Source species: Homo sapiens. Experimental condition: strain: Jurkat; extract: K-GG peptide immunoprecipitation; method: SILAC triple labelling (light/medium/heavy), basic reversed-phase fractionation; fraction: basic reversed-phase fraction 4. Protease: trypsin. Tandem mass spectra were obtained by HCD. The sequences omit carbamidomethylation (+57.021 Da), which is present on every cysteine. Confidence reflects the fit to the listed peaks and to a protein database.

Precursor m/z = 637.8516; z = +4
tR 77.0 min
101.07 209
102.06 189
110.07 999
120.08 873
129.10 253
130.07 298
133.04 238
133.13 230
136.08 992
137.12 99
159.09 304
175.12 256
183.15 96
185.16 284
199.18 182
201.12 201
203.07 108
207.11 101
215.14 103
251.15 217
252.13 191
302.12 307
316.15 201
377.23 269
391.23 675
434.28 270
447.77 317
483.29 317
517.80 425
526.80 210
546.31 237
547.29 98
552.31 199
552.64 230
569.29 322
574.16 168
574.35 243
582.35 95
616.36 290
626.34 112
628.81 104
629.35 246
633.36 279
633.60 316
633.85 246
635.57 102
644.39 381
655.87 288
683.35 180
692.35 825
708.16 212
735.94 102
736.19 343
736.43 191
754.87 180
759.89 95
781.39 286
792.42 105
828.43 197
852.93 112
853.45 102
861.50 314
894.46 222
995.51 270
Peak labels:
175.12 y(1) +R
547.29 y(5)
781.39 y(7) +FS
894.46 y(8) +L
995.51 y(9) +T
692.35 y(13)++
792.42 y(15)++ +SL
644.39 b(5)
391.23 b(6)++ +H
447.77 b(7)++ +L
483.29 b(8)++ +A
526.80 b(9)++ +S
552.31 b(15)+++
683.35 y(13)-H2O++
517.80 b(9)-H2O++
574.35 b(10)-H2O++
633.36 p-H2O++++
633.60 p-NH3++++
201.12 int SL
203.07 int SD
215.14 int TL
251.15 int LH
252.13 int PPG
316.15 int ISD
110.07 imm H
120.08 imm F
552.64 b(15)+++ M+1
633.85 p-NH3++++ M+1
Sequence: RLFNLHLASLPPGHTLFSGISDR
ID confidence: firm
Runners-up: none
Modified residues: none; Elemental formula: C116H182N34O31; Monoisotopic mass: 2547.3710 Da; Error: +2.5 ppm; Bonds covered: 11 of 22; Protein: DNA-directed RNA polymerase III subunit RPC5 (POLR3E, Q9NVU0); Residues whose order the peaks leave open: R1-L5, P11-H14, F17-S18, G19-D22